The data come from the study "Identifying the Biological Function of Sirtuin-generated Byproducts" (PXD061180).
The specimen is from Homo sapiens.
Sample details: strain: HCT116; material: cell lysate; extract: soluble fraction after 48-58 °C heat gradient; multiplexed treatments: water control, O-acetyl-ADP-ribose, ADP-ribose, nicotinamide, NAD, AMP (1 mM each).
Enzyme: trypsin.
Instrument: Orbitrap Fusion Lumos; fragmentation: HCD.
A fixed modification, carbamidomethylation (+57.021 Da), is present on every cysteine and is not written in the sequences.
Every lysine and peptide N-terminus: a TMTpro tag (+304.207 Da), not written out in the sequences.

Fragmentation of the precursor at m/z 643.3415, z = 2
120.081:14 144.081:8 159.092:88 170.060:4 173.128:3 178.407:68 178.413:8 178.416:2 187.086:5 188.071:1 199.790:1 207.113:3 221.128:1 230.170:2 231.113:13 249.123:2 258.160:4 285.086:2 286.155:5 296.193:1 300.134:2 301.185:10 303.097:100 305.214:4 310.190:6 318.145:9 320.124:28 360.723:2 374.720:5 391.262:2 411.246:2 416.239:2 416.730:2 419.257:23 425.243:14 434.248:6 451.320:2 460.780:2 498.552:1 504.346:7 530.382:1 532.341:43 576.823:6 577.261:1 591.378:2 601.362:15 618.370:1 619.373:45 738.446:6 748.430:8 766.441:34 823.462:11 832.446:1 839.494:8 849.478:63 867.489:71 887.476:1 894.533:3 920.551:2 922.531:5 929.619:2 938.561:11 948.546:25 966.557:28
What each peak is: 320.12 is y2 | 419.26 is b1 | 532.34 is b2 | 619.37 is b3 | 766.44 is b4 | 867.49 is b5 | 966.56 is b6 | 601.36 is b3-H2O | 748.43 is b4-H2O | 849.48 is b5-H2O | 948.55 is b6-H2O | 391.26 is a1 | 504.35 is a2 | 591.38 is a3 | 738.45 is a4 | 839.49 is a5 | 938.56 is a6 | 221.13 is int(FT-CO) | 231.11 is int(FT-H2O) | 249.12 is int(FT) | 258.16 is int(VW-CO) | 286.16 is int(VW) | 120.08 is immonium F | 159.09 is immonium W | 305.21 is whole tag
Sequences that fit:
  NISFTVWD [99%]
Calculated mass: 1284.6675 Da
Error: +0.7 ppm
Backbone bonds with an ion: 6 of 7
Residues the ladder does not order: W7-D8